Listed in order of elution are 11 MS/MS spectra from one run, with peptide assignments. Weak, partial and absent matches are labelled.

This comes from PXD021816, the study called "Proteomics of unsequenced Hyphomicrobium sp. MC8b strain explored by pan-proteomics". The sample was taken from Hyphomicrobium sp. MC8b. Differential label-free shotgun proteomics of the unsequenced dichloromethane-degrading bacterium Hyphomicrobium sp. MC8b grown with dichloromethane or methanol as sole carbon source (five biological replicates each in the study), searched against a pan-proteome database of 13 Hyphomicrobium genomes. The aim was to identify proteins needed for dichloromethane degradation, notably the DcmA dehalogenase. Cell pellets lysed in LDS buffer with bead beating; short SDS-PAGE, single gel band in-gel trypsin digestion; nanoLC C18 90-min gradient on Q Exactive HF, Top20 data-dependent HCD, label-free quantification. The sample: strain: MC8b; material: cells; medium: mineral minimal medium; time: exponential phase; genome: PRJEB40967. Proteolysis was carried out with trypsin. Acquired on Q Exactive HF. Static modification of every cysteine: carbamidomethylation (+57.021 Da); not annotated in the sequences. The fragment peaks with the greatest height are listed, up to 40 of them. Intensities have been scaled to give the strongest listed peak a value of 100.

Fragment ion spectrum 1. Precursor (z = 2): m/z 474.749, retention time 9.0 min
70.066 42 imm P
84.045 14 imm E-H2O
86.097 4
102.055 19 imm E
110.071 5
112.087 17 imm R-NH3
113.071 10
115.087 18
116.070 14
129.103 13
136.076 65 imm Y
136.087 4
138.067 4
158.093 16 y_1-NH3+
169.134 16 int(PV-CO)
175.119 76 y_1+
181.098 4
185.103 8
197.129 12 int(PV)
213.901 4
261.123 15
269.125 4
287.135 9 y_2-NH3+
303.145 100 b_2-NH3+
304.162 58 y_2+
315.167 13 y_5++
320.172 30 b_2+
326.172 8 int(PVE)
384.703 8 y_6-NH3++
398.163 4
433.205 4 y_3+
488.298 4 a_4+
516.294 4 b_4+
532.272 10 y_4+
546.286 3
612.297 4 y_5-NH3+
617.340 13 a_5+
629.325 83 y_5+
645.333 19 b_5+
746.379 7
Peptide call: YRPVEER - 0.98
Explained intensity: 84%
Cleavages seen: 5 of 6
From protein: Glutamate synthase subunit beta (gltD, N0B9Z0)
Measured neutral mass: 947.483 Da

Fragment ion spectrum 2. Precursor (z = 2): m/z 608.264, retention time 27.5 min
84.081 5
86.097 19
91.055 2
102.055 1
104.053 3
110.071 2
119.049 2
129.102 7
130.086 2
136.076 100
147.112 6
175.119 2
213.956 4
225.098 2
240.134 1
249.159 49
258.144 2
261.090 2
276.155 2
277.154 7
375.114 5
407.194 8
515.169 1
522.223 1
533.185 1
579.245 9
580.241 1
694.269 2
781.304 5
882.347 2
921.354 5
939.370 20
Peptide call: no peptide assigned
Measured neutral mass: 1214.513 Da

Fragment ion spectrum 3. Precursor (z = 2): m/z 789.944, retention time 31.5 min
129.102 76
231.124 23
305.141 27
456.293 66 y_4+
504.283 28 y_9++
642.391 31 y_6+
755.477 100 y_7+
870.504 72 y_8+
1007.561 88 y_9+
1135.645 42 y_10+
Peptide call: GAGGSIKHDISVPIAR as its M+1 isotope - 0.90
Explained intensity: 77%
Cleavages seen: 6 of 15
From protein: FAD linked oxidase (HYPDE_39448, N0B951)
Measured neutral mass: 1577.873 Da (M+1 peak)

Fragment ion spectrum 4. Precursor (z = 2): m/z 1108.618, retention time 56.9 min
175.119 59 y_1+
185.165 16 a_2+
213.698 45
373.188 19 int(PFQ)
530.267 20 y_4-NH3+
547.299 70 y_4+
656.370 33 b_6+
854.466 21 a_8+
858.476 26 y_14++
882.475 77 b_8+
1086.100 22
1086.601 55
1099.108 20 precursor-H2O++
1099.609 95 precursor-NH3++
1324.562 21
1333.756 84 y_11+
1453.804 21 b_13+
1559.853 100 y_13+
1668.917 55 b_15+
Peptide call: VLTGERPEPTFLISKPFQR as its M+1 isotope - 0.90
Explained intensity: 83%
Cleavages seen: 6 of 18
Measured neutral mass: 2215.221 Da (M+1 peak)

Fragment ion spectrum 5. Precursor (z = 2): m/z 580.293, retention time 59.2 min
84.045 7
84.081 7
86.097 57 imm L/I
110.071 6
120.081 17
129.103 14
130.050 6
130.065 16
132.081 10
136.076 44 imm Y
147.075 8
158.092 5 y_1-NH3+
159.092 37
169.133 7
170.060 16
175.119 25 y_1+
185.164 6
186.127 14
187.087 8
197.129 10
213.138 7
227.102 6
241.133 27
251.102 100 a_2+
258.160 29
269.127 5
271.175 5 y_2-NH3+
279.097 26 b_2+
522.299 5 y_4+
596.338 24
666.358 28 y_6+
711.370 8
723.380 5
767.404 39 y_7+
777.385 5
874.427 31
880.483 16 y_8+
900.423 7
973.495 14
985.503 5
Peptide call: DYLTGSYALR as its M+1 isotope - 0.99
Explained intensity: 49%
Cleavages seen: 5 of 9
From protein: Zinc protease (SAMN04488557_2612, A0A1I7NLR7)
Measured neutral mass: 1158.571 Da (M+1 peak)

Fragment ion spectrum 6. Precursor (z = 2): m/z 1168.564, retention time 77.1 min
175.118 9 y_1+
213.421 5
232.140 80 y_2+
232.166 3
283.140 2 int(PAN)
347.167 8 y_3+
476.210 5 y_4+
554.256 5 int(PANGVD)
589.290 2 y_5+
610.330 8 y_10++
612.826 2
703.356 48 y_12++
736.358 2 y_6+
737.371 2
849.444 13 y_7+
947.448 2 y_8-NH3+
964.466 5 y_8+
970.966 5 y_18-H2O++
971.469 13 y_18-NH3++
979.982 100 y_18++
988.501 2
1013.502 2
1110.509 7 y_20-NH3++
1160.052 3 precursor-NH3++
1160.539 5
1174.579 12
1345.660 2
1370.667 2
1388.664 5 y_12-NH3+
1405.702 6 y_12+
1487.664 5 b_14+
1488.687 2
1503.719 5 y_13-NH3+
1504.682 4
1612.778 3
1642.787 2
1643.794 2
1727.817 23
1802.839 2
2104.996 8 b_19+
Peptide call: VYDPANGVDGEVRDIFIEN(deam)GR - 0.99
Explained intensity: 82%
Cleavages seen: 11 of 20
From protein: Formylmethanofuran dehydrogenase, subunit A (SAMN04488557_3754, A0A1I7NVB7)
Measured neutral mass: 2335.113 Da

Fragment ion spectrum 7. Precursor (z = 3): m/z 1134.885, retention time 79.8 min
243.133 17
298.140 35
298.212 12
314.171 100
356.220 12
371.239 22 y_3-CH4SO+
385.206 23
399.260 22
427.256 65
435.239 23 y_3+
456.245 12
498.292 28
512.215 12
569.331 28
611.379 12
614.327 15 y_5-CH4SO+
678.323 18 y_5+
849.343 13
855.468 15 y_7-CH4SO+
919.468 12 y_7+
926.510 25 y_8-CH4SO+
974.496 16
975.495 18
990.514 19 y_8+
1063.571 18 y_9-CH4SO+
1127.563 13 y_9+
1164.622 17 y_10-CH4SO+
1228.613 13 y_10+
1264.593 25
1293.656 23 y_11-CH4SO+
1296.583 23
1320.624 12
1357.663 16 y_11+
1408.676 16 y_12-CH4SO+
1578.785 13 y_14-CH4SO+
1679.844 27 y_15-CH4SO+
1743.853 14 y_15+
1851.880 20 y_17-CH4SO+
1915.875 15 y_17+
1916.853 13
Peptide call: LGELIAVQPDAMTFGDTGLDETHAQIQDLM(ox)R as its M+1 isotope - 0.90
Explained intensity: 41%
Cleavages seen: 9 of 30
From protein: (2S)-methylsuccinyl-CoA dehydrogenase (SAMN04488557_0101, A0A1I7MTN7)
Measured neutral mass: 3401.633 Da (M+1 peak)

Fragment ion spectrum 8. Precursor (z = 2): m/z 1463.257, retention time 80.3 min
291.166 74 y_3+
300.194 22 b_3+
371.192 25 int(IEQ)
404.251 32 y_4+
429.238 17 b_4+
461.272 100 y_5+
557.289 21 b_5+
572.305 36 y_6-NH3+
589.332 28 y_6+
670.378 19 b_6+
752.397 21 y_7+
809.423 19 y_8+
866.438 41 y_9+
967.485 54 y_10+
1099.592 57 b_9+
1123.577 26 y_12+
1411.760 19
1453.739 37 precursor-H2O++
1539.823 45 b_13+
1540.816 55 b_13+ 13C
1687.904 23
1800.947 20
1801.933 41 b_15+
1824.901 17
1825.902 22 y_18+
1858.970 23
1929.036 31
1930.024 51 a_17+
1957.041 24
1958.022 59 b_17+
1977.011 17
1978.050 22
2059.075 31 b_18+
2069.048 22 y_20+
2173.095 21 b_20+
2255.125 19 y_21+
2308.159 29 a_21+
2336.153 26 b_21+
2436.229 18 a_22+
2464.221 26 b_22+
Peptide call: SVIEQLWSRPTLEFN(deam)GVTGGYQGIGSK as its M+1 isotope - 0.90
Explained intensity: 85%
Cleavages seen: 16 of 26
Measured neutral mass: 2924.499 Da (M+1 peak)

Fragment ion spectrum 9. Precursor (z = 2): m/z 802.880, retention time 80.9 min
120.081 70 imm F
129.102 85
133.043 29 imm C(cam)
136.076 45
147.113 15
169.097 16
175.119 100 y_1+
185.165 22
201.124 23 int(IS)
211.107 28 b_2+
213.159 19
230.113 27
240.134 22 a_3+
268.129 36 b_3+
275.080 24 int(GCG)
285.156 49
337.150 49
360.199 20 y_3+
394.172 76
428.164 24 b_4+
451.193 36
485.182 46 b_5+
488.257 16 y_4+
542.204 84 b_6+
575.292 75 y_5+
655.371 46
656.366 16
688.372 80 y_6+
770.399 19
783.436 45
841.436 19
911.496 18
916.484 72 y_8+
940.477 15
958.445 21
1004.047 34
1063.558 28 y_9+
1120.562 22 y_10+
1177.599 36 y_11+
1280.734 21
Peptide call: LN(-nh3)GCGGFIDISQNAR - 0.75
Measured neutral mass: 1603.745 Da

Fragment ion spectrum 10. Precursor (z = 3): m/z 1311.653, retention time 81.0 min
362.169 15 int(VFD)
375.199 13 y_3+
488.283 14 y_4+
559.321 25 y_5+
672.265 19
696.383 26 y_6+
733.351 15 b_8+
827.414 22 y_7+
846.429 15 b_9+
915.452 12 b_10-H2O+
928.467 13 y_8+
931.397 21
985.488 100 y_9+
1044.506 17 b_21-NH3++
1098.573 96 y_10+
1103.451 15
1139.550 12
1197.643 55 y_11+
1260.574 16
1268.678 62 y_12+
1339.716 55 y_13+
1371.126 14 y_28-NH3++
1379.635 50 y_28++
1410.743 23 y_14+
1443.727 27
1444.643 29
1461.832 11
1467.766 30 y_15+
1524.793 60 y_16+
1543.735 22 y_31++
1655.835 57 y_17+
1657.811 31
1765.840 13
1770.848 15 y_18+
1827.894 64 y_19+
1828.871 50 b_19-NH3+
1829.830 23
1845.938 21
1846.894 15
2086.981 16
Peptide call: GVVFDTGGISIKPAAGMEDMKGDMGGAAAVIGTMHALAER as its M+1 isotope - 0.99
Explained intensity: 78%
Cleavages seen: 20 of 39
From protein: Probable cytosol aminopeptidase (pepA, A0A1I7NWD3)
Measured neutral mass: 3931.937 Da (M+1 peak)

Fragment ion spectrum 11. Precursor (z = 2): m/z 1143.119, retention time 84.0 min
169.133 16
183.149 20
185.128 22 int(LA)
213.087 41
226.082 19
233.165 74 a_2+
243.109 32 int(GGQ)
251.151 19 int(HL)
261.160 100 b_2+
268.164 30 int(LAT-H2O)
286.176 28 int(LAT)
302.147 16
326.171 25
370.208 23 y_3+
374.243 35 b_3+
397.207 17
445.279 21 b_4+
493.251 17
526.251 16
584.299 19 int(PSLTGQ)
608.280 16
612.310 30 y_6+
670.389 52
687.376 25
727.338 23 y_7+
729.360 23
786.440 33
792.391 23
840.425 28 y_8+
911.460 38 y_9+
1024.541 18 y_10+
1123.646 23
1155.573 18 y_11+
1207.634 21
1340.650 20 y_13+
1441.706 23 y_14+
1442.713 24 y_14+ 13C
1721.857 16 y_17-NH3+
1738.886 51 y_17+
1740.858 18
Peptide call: FILATPSLTGQMIALDGGQHLT as its M+1 isotope - 0.90
Explained intensity: 62%
Cleavages seen: 13 of 21
From protein: NAD(P)-dependent dehydrogenase, short-chain alcohol dehydrogenase family (SAMN04488557_2153, A0A1I7NH91)
Measured neutral mass: 2284.223 Da (M+1 peak)